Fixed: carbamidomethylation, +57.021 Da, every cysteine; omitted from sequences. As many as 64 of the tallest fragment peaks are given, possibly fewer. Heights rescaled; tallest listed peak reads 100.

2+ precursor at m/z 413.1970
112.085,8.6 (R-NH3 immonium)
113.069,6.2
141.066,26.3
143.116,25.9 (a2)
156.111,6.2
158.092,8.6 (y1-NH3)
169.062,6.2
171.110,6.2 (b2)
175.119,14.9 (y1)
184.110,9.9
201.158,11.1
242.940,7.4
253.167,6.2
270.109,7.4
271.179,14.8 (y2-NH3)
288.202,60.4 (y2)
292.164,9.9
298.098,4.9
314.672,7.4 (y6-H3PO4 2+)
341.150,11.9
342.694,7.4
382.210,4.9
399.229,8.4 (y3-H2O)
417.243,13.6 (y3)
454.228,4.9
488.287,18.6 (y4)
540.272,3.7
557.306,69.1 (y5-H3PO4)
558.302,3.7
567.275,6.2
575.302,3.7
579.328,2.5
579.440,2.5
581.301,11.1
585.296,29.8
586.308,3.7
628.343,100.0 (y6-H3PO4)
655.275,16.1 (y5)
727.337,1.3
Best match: VAS(+79.97)AEIR
Estimated confidence: 99%
Alternatives: -
Modifications: phosphorylation on S3
Elemental formula: C31H57N10O14P
Calculated mass: 824.3793 Da
Precursor mass error: +0.1 ppm
Intensity explained: 65%
Bonds covered: 5 of 6
Order not fixed by the main ion series: V1-A2

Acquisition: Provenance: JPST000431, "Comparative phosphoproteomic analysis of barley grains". Sample details: organism: Hordeum vulgare; material: seed embryo; extract: phosphopeptide enrichment (HAMMOC). The digestion used trypsin. The experiment used TripleTOF 5600 as its mass spectrometer.